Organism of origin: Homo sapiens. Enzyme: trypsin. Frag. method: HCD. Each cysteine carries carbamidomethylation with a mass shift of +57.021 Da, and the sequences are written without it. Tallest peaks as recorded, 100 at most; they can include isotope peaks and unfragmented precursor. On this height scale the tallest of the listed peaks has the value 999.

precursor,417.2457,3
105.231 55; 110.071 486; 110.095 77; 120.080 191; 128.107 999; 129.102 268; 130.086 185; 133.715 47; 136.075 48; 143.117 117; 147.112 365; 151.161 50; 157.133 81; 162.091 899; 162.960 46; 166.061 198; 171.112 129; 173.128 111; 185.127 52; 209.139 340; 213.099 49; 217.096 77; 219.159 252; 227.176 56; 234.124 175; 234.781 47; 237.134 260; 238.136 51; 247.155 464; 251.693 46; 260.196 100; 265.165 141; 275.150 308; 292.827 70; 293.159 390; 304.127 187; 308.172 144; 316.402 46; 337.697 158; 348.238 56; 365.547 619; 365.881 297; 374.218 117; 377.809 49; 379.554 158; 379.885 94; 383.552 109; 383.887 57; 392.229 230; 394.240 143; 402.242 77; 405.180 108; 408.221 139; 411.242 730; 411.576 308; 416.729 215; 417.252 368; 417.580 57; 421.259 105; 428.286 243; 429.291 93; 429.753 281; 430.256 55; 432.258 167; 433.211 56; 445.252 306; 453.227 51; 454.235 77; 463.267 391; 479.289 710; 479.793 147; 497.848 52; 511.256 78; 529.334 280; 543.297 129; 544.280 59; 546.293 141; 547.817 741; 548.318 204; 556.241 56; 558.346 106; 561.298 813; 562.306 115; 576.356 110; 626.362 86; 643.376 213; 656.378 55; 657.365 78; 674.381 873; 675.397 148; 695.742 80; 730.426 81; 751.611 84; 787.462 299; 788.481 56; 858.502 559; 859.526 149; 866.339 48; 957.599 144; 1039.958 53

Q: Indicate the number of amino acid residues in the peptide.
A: The peptide is 10 residues long.

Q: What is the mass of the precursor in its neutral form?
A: 1248.715 Da, calculated as (m/z − 1.00728) × 3.

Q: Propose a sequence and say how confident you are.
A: (ac)-LHVAILEREK - near certain

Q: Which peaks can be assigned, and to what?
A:
- imm H, 110.07
- a1, 128.11
- y1-H2O, 129.10
- y1-NH3, 130.09
- int(VA-CO), 143.12
- y1, 147.11
- int(AI-CO), 157.13
- int(VA), 171.11
- int(AI), 185.13
- int(HV-CO), 209.14
- int(IL), 227.18
- int(HV), 237.13
- int(HV) 13C, 238.14
- a2, 265.17
- b2-H2O, 275.15
- b2, 293.16
- int(HVA), 308.17
- y5^2+, 337.70
- y9^3+, 365.55
- y9^3+ 13C, 365.88
- b3-H2O, 374.22
- b3, 392.23
- y6^2+, 394.24
- prec-H2O^3+, 411.24
- prec-H2O^3+ 13C, 411.58
- int(HVAI), 421.26
- y7^2+, 429.75
- y7^2+ 13C, 430.26
- y3, 432.26
- b4-H2O, 445.25
- b4, 463.27
- y8^2+, 479.29
- y8^2+ 13C, 479.79
- y4-H2O, 543.30
- y4-NH3, 544.28
- y9^2+, 547.82
- y9^2+ 13C, 548.32
- b5-H2O, 558.35
- y4, 561.30
- y4 13C, 562.31
- b5, 576.36
- y5-H2O, 656.38
- y5-NH3, 657.37
- y5, 674.38
- y6, 787.46
- y7, 858.50